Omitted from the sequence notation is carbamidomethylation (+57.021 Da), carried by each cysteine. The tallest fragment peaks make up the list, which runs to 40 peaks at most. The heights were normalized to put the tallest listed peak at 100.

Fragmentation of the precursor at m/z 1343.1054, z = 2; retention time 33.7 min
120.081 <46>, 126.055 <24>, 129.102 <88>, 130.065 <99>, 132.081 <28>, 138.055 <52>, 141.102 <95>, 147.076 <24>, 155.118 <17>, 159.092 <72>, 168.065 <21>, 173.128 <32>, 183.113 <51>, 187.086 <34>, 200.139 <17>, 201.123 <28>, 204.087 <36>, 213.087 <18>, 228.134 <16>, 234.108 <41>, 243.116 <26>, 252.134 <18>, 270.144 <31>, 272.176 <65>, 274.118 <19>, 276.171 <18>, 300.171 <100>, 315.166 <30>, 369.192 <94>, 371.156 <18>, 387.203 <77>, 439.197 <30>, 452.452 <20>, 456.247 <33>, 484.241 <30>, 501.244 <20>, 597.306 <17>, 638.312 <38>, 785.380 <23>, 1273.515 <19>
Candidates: {"LWSLNPDTGLWEEEDDFKFESQ": "90%"}
Elemental formula: C122H169N27O42; Precursor mass error: +1.6 ppm; Matched intensity: 46%; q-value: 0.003; From protein: Cartilage intermediate layer protein (CILP, F7C2J3); Taxon: Equus caballus; Measured neutral mass: 2684.196 Da
Peaks accounted for:
120.081: imm. F
147.076: y1
159.092: imm. W
234.108: y2
272.176: a2
300.171: b2
315.166: internal SLN
369.192: b3-H2O
371.156: internal PDTG
387.203: b3
484.241: internal PDTGL
501.244: internal WSLN
597.306: b5-NH3
638.312: y5
785.380: y6
1273.515: y10

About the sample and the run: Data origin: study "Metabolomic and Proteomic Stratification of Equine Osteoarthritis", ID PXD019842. The sample is from Equus caballus. Conditions of this sample: material: synovial fluid; extract: ProteoMiner depleted. Proteins were digested with trypsin. Measured on Q Exactive.